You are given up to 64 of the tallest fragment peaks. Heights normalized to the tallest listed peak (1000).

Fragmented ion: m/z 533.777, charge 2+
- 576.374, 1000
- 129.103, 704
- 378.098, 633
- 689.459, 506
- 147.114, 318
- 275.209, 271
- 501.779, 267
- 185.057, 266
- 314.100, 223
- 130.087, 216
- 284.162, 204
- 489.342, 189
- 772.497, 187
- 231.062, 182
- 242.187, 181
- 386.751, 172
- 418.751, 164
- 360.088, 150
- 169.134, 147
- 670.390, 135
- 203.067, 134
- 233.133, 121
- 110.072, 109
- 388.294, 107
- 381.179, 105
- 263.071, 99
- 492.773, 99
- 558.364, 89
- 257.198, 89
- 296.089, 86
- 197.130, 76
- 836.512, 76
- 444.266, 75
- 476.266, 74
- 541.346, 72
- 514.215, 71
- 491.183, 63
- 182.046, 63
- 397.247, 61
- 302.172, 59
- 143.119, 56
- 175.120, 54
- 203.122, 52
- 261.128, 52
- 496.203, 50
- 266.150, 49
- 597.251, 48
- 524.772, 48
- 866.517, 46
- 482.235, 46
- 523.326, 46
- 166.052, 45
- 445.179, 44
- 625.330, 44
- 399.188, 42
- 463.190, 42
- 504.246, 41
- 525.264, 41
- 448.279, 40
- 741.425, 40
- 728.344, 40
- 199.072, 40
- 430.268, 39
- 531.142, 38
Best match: DDM[+15.9949]ISTLKK
ID confidence: 99%
Theoretical neutral mass: 1065.5376 Da; Bond coverage: 8 of 8; Protein: T-complex protein 1 subunit gamma (CCT3, P49368); Residues: 131-139; Observed mass: 1065.539 Da; Residues the ladder does not order: none
Fragment ions:
m/z 147.114: y1
m/z 275.209: y2
m/z 388.294: y3
m/z 489.342: y4
m/z 576.374: y5
m/z 689.459: y6
m/z 418.751: y7(2+)
m/z 476.266: y8(2+)
m/z 231.062: b2
m/z 378.098: b3
m/z 491.183: b4
m/z 129.103: y1-H2O
m/z 130.087: y1-NH3
m/z 257.198: y2-H2O
m/z 558.364: y5-H2O
m/z 772.497: y7-CH4SO
m/z 386.751: y7-CH4SO(2+)
m/z 444.266: y8-CH4SO(2+)
m/z 314.100: b3-CH4SO
m/z 360.088: b3-H2O
m/z 514.215: b5-CH4SO
m/z 203.067: a2
m/z 463.190: a4
m/z 501.779: precursor-CH4SO(2+)
m/z 524.772: precursor-H2O(2+)
m/z 525.264: precursor-NH3(2+)
m/z 233.133: int(M[+15.9949]I-CO)
m/z 242.187: int(LK)
m/z 261.128: int(M[+15.9949]I)
m/z 263.071: int(DM[+15.9949])
m/z 284.162: int(IST-H2O)
m/z 302.172: int(IST)
m/z 430.268: int(STLK)

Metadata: Derived from Homo sapiens. Peptide fragmentation: HCD.